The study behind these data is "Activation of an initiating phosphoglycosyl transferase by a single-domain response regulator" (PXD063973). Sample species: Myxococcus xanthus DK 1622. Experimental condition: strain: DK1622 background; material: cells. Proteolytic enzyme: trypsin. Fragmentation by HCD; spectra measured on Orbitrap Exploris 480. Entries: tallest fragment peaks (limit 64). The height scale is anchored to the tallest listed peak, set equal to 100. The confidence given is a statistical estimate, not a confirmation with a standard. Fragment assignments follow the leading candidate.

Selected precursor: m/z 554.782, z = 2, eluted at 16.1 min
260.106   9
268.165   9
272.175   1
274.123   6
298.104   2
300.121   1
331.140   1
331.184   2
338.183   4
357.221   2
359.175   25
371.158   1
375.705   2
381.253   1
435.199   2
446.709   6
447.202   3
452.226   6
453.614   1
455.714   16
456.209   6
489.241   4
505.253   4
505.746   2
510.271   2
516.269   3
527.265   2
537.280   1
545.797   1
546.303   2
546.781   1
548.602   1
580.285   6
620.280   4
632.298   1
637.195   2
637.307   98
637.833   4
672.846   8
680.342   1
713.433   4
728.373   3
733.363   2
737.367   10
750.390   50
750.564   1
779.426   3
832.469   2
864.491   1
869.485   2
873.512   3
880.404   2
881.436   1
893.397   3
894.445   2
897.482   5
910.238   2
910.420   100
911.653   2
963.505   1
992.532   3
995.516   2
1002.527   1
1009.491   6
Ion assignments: 338.183 -> y2, 452.226 -> y3, 580.285 -> y4, 637.307 -> y5, 750.390 -> y6, 910.420 -> y7, 455.714 -> y7²⁺, 1009.491 -> y8, 505.253 -> y8²⁺, 359.175 -> b3, 435.199 -> y3-NH3, 620.280 -> y5-NH3, 733.363 -> y6-NH3, 893.397 -> y7-NH3, 447.202 -> y7-NH3²⁺, 331.184 -> a3, 260.106 -> int. VC(+57.02), 274.123 -> int. C(+57.02)I
Best candidate: VVC(+57.02)IGQNYR [99%]
Chemical formula: C47H77N15O14S | Calculated monoisotopic mass: 1107.5495 Da | Bond coverage: 7 of 8 | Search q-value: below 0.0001 | Protein's organism: Myxococcus xanthus | Observed mass: 1107.549 Da